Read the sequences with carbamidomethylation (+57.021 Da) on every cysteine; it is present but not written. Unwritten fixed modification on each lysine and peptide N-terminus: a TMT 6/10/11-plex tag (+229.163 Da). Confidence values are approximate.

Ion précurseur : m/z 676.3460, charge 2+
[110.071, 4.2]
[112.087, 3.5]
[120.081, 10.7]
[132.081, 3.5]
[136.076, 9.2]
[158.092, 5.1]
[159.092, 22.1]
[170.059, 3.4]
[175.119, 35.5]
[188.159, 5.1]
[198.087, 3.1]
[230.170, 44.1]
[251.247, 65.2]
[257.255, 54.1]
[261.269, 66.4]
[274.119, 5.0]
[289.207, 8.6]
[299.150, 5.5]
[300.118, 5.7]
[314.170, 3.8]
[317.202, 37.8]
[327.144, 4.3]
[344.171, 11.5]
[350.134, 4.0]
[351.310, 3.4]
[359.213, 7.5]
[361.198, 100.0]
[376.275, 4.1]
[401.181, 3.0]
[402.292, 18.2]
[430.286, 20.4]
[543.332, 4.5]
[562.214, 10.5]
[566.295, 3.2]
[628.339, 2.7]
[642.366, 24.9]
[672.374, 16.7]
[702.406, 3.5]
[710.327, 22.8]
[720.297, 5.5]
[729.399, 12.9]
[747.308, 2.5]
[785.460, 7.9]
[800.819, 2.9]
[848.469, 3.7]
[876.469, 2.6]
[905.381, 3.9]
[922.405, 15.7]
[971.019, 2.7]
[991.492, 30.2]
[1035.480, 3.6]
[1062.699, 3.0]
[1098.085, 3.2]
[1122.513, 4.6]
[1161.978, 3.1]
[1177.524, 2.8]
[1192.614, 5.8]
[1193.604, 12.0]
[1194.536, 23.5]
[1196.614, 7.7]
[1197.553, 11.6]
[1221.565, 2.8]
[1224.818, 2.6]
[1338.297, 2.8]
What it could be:
- SLPDSFDWR [almost certain]
PTMs: only the fixed ones; Elemental formula: C59[13C]4H91N14[15N]O18; Calculated monoisotopic mass: 1350.6771 Da; Cleavages seen: 7 of 8; Species: Mytilus galloprovincialis; Neutral mass: 1350.677 Da; Order not fixed by the main ion series: P3-D4
Assigned peaks:
ion	m/z
y(2)	361.198
tag ion	230.170
b(1)	317.202
y(1)	175.119
b(7)	991.492
b(4)	642.366
y(5)	710.327
immonium W	159.092
b(2)	430.286
a(2)	402.292
y(7)	922.405
b(5)	729.399
y(2)-NH3	344.171
immonium F	120.081
int PDSFD	562.214
a(1)	289.207
int PDS	300.118
y(1)-NH3	158.092
int DSF	350.134
y(7)-NH3	905.381
a(6)	848.469
y(8)	1035.480
immonium R-NH3	112.087
b(6)	876.469

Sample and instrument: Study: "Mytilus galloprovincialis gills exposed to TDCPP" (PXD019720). The sample is from Mytilus galloprovincialis. Sample conditions: run type: fraction series; material: gills; mixed conditions: control, solvent control (acetone) and TDCPP 10 µg/L at 7 and 28 days; extract: high pH reversed-phase peptide fraction; fraction: fraction 5. Digestion protease: trypsin. Acquired on LTQ Orbitrap Elite.